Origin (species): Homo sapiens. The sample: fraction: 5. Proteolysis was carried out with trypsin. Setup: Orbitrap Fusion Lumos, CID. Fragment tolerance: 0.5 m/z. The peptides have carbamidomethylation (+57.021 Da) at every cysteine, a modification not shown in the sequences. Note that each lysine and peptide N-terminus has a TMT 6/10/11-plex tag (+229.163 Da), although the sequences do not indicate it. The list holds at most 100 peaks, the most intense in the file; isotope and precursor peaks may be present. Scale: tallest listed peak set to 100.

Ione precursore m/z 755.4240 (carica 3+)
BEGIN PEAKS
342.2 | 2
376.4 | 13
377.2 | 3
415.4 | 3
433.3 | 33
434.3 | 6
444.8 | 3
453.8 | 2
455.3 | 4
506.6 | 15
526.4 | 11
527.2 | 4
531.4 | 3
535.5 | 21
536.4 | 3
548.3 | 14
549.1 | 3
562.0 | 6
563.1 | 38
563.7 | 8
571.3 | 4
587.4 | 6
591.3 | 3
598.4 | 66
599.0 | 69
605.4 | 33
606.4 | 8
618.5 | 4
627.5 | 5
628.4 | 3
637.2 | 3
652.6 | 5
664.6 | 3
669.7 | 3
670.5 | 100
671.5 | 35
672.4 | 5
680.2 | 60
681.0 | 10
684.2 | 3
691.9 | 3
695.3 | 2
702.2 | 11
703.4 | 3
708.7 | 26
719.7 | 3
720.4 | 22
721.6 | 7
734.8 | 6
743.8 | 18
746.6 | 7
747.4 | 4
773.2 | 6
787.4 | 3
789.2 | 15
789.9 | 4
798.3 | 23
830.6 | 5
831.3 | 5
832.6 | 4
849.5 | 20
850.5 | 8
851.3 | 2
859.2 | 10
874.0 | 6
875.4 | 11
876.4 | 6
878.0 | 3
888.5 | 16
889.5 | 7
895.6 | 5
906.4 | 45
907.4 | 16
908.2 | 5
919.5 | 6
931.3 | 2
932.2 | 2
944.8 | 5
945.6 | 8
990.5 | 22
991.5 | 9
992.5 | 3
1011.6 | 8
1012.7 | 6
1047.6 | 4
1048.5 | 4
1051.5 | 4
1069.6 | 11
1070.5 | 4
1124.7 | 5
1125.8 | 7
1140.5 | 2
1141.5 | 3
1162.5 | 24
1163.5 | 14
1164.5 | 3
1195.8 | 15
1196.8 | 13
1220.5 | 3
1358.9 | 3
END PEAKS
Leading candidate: IITIPPFLAYGEDGDGK (secure)
Formula: C100[13C]8H168N20[15N]2O30 | Theoretical neutral mass: 2263.2506 Da | Precursor mass error: -0.2 ppm | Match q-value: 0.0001
Fragment assignments: 376.4 -> y1; 433.3 -> y2; 434.3 -> y2 M+1; 526.4 -> y8-18^2; 535.5 -> y8^2; 548.3 -> y3; 563.1 -> b8^2; 587.4 -> y4-18; 598.4 -> b9^2; 605.4 -> y4; 606.4 -> y4 M+1; 627.5 -> y10^2; 670.5 -> b4; 671.5 -> b4 M+1; 680.2 -> b10^2; 708.7 -> b11^2; 720.4 -> y5; 721.6 -> y5 M+1; 789.2 -> y13-18^2; 798.3 -> y13^2; 849.5 -> y6; 850.5 -> y6 M+1; 859.2 -> b14^2; 888.5 -> y7-18; 906.4 -> y7; 907.4 -> y7 M+1; 1011.6 -> b7; 1012.7 -> b7 M+1; 1069.6 -> y8; 1070.5 -> y8 M+1; 1124.7 -> b8; 1140.5 -> y9; 1195.8 -> b9; 1196.8 -> b9 M+1; 1358.9 -> b10